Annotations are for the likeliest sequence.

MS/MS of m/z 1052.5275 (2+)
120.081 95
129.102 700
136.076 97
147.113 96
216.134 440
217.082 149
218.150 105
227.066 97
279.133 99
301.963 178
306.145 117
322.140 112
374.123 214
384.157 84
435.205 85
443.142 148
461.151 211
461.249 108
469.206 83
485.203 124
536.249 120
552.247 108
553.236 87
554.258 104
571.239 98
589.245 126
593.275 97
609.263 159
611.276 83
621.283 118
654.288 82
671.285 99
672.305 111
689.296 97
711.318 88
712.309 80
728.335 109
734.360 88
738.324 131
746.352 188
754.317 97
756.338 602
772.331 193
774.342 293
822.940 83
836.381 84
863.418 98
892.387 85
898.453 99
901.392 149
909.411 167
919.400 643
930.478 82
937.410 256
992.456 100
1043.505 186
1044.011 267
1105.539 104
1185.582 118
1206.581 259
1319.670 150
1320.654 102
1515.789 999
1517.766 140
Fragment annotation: 147.113 is y1 | 218.150 is y2 | 461.249 is y4 | 621.283 is y5 | 734.360 is y6 | 863.418 is y7 | 992.456 is y8 | 1105.539 is y9 | 1206.581 is y10 | 1319.670 is y11 | 1515.789 is y13 | 930.478 is y16++ | 374.123 is b3 | 461.151 is b4 | 589.245 is b5 | 898.453 is b8 | 129.102 is y1-H2O | 227.066 is b2-H2O | 443.142 is b4-H2O | 571.239 is b5-H2O | 217.082 is a2 | 1043.505 is precursor-H2O++ | 1044.011 is precursor-NH3++
Proposed sequence: EDESKPVITLEELC(+57.02)GWAK
Estimated confidence: 90%
Mods: carbamidomethylation on C14
Monoisotopic mass: 2103.0194 Da
Matched intensity: 42%
Backbone bonds with an ion: 14 of 17
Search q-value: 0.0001

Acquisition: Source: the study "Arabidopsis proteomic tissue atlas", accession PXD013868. Species sampled: Arabidopsis thaliana. Experimental condition: strain: Columbia-0; genotype: wild type. Cleaved with trypsin. How were the spectra acquired? On Q Exactive HF, using HCD.